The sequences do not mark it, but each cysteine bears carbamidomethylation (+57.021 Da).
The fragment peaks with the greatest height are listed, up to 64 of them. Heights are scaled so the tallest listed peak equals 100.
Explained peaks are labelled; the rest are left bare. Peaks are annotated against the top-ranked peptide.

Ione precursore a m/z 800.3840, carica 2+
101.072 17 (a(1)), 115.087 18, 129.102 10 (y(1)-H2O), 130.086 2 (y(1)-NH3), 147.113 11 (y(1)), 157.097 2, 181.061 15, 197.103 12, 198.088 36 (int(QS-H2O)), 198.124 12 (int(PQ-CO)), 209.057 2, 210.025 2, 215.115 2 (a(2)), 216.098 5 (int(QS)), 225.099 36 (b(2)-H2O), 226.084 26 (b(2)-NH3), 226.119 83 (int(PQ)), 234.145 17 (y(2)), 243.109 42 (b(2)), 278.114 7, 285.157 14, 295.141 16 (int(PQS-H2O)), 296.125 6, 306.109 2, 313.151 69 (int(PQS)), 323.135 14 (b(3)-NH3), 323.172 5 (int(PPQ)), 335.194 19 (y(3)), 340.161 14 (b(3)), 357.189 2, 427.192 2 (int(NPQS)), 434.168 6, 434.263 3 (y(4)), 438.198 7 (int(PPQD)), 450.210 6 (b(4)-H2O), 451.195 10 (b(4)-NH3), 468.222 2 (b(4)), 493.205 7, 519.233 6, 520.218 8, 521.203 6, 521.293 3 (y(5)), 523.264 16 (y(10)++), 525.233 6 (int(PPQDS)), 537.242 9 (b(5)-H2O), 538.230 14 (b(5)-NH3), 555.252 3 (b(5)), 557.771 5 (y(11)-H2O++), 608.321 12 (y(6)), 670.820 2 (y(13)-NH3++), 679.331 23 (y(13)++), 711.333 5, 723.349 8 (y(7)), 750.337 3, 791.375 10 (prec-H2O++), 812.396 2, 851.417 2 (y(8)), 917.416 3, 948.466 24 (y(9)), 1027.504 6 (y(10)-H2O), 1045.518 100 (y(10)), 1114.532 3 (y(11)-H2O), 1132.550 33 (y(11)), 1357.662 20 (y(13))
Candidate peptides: {"QNPQSPPQDSSVTSK": "99%"}
Modified residues: none; Formula: C65H106N20O27; Precursor mass error: -0.1 ppm; Share of listed intensity explained: 86%; Backbone bonds with an ion: 13 of 14; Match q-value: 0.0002; Source protein: Protein deacetylase HDAC6 (HDAC6, Q9UBN7); Protein positions: 18-32; Organism: Homo sapiens; Neutral mass: 1598.753 Da

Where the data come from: The sample originates from Homo sapiens. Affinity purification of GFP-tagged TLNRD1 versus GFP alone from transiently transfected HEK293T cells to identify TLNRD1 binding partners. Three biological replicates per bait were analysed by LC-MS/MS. Sample conditions: strain: HEK293T; material: cell lysate; genotype: transient expression of GFP-TLNRD1; treatment: GFP-TLNRD1 bait; medium: DMEM with 10% fetal bovine serum; extract: GFP-Trap pulldown. The protease used was trypsin. Peptides were fragmented with HCD and the spectra were recorded on Orbitrap Fusion Lumos.